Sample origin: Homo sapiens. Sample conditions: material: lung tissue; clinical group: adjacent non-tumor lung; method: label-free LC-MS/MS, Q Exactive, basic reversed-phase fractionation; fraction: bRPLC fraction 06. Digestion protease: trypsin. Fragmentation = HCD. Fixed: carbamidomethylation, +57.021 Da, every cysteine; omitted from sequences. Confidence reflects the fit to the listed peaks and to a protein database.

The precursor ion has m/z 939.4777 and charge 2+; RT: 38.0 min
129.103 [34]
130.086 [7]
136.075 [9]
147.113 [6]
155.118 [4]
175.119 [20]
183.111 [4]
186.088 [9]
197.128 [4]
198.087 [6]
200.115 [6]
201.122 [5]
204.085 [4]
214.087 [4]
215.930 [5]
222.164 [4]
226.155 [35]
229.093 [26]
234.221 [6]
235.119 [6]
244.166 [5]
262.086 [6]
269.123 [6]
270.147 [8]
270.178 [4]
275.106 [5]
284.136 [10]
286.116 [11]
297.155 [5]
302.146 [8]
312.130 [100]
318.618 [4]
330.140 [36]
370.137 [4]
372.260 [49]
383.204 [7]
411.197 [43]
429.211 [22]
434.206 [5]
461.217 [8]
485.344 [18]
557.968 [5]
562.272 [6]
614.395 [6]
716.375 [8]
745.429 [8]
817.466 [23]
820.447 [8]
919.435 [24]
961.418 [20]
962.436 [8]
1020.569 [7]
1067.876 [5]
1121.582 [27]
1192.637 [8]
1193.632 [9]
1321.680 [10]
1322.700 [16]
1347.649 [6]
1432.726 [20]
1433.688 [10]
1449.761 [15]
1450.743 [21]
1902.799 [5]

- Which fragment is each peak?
  y1-18 129.103 | y1-17 130.086 | y1 147.113 | int. TV-18 183.111 | int. TV 201.122 | int. PK 226.155 | b2 229.093 | a3 302.146 | b3-18 312.130 | b3 330.140 | y3 372.260 | b4-18 411.197 | b4 429.211 | y4 485.344 | y5 614.395 | y12-18^2 716.375 | y6 745.429 | y8 1020.569 | y10 1192.637 | y10 isotope 1193.632 | y11 1321.680 | y12-17 1432.726 | y12 1449.761

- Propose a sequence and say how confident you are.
  (carb)-ANTVQEATFQMELPKK
Posterior probability: 99%

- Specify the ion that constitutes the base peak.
  Ion b3-18 is the peak at m/z 312.130: the first 3 residues (ANT), charge 1+ after loss of water.

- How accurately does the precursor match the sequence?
  The computed m/z is 939.4749; the error is therefore +3.0 ppm.

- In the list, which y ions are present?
  y1, y3, y4, y5, y6, y8, y10, y11 and y12.